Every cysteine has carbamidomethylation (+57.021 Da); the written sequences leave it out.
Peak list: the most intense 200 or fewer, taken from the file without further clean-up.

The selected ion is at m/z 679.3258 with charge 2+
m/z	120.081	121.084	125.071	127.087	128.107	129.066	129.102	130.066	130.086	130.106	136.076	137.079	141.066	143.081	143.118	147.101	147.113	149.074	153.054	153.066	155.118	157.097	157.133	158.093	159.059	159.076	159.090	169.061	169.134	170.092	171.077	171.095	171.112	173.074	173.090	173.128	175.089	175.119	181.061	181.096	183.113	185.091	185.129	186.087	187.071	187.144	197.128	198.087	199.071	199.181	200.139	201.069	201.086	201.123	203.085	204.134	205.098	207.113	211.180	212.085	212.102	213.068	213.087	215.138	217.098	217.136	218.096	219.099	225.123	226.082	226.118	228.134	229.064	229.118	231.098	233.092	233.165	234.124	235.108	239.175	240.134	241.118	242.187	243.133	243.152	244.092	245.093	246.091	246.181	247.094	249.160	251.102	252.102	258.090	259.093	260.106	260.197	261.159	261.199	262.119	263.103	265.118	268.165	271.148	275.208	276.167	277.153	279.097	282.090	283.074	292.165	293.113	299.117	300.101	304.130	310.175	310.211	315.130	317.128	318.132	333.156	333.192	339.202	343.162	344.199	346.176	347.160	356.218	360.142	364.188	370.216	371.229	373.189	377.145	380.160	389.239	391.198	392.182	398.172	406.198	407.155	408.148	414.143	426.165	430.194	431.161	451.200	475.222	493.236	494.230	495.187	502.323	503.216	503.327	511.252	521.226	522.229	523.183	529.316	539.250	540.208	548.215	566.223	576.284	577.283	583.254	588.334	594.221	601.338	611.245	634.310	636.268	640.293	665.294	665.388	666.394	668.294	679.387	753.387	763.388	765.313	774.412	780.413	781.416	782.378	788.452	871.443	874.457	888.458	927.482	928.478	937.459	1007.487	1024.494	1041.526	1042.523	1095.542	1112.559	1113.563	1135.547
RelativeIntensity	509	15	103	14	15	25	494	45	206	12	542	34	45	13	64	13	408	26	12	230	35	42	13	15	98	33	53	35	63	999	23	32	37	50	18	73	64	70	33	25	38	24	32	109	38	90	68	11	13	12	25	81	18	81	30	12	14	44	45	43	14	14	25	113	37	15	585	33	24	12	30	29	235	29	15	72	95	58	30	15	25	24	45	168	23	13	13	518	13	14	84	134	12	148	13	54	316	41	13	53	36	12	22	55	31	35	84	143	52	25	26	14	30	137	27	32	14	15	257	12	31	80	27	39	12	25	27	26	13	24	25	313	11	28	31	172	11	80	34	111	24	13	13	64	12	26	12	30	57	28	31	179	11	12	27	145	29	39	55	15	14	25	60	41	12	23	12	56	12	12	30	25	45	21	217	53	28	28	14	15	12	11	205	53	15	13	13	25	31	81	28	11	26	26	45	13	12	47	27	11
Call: NMANFDYIEIK (prob. 99%)
Formula: C61H92N14O19S
Calculated monoisotopic mass: 1356.6384 Da
Precursor error: -1.0 ppm
Matched intensity: 58%
Bonds covered: 9 of 10
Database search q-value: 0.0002
From protein: Oligopeptide/dipeptide ABC transporter, periplasmic peptide-binding protein, putative (TDE_0985, Q73P15)
Location: 288-298
Matched peaks: a2 218.096, immonium Y 136.076, b2 246.091, immonium F 120.081, y1-H2O 129.102, y1 147.113, y2 260.197, y3-H2O 371.229, b3 317.128, b2-NH3 229.064, y5 665.388, y1-NH3 130.086, y6 780.413, y4 502.323, y3 389.239, int. IE 243.133, int. DYIE 521.226, int. DY 279.097, b3-NH3 300.101, int. DY-CO 251.102, int. IE-CO 215.138, int. YIE 406.198, int. AN 186.087, int. YI 277.153, int. YI-CO 249.160, y7 927.482, int. DYI 392.182, int. MA-CO 175.089, int. FDY 426.165, int. NF-CO 234.124, int. NF 262.119, y6 iso1 781.416, y5 iso1 666.394, y9 1112.559, y2-H2O 242.187, y8 1041.526, int. FD 263.103, immonium Y iso1 137.079, a2 iso1 219.099, int. ANF 333.156, int. MA 203.085, int. FD-CO 235.108, b3-H2O 299.117, int. DYIE iso1 522.229, y7 iso1 928.478, int. NFD 377.145, y9 iso1 1113.563, y8-NH3 1024.494, int. IEI 356.218, int. IE-H2O 225.123, int. AN-CO 158.093, int. FDYI 539.250, immonium F iso1 121.084, y6-NH3 763.388, b2 iso1 247.094, int. NFDY 540.208, y2 iso1 261.199, b4-NH3 414.143, y8 iso1 1042.523, b3 iso1 318.132, y1-H2O iso1 130.106, y9-NH3 1095.542, y4 iso1 503.327

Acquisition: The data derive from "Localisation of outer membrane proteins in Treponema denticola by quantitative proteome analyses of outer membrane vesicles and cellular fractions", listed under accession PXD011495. The sample originates from Treponema denticola ATCC 35405. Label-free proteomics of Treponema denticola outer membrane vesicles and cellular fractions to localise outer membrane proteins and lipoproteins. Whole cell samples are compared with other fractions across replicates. Recorded for this sample: strain: ATCC 35405. The protease here was trypsin. The instrument was Q Exactive.